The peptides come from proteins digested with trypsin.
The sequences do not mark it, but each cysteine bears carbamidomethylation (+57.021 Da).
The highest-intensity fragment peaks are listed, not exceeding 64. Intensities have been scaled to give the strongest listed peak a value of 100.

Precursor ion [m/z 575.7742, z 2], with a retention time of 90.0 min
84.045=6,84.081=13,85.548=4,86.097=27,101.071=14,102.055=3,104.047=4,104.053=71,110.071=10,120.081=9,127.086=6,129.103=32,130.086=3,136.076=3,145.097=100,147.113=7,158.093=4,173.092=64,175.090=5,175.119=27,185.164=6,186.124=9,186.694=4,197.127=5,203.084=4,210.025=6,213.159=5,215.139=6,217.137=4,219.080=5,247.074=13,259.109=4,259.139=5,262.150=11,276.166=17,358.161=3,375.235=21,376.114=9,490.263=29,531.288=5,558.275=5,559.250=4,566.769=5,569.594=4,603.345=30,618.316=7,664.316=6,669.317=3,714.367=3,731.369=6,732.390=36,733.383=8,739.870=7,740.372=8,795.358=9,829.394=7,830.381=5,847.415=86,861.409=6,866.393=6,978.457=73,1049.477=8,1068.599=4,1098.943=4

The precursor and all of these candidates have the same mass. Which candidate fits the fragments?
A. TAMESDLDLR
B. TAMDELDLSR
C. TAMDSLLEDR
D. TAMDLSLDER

The answer is B. Counting the matched b and y ions gives 5 for A, 9 for B, 7 for C and 6 for D.

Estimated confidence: 0.99
Assigned peaks:
175.119: y1 +R
262.150: y2 +S
375.235: y3 +L
490.263: y4 +D
603.345: y5 +L
732.390: y6 +E
847.415: y7 +D
978.457: y8 +M
173.092: b2 +TA
158.093: y1-17
830.381: y7-17
145.097: a2
566.769: prec-18(2+)
175.090: AM-28 internal
203.084: AM internal
219.080: MD-28 internal
247.074: MD internal
358.161: DEL internal
376.114: MDE internal
84.045: imm. E-18
86.097: imm. L/I
102.055: imm. E
104.053: imm. M